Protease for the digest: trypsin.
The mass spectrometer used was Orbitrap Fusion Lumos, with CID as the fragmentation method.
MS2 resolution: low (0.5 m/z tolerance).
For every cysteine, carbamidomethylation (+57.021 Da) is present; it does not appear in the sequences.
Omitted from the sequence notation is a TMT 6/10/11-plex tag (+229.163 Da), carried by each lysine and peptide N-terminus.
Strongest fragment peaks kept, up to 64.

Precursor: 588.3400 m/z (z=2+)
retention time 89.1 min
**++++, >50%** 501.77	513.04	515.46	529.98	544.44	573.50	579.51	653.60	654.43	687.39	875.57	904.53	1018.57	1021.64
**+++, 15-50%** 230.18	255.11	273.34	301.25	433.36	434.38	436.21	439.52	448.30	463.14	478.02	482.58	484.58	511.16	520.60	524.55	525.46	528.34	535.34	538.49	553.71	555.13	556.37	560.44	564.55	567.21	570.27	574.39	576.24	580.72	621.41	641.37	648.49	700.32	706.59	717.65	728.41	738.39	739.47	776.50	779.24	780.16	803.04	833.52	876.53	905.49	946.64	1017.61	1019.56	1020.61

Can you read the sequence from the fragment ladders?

Charge 2+ and m/z 588.3400 put the neutral mass of the precursor at 1174.665 Da.

The y ions, taken from the C-terminus, build up from water plus a proton (19.018):
y? 528.34: +509.32 = a gap, left open
y? 641.37: +113.03 = L/I
y? 728.41: +87.04 = S
y? 875.57: +147.16 = F
From the last y ion up to MH+: 300.10 = A with the terminal +229.16

The b series goes from the N-terminus, and its starting value is a proton (1.007):
b1 301.25: +300.24 = A with the terminal +229.16
b2 448.30: +147.05 = F
b3 535.34: +87.04 = S
b4 648.49: +113.15 = L/I
b5 776.50: +128.01 = Q
b6 833.52: +57.02 = G
b7 904.53: +71.01 = A
Gap between the last b ion and the whole peptide (MH+, less water): 253.13 = a gap consistent with P + R

Partial sequence: AFSLQGA(253.13 Da). L is written for L/I.

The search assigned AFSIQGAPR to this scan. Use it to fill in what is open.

253.13: PR, 253.154 by calculation
Total: 1174.666 Da calculated, 1174.665 Da from the precursor.

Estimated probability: 99%
Annotated peaks: a1 = 273.34 | b1 = 301.25 | b2 = 448.30 | y5 = 528.34 | b3 = 535.34 | parent-H2O(2+) = 579.51 | y6 = 641.37 | b4 = 648.49 | y7 = 728.41 | b5 = 776.50 | b6 = 833.52 | y8 = 875.57 | y8 isotope = 876.53 | b7 = 904.53 | b7 isotope = 905.49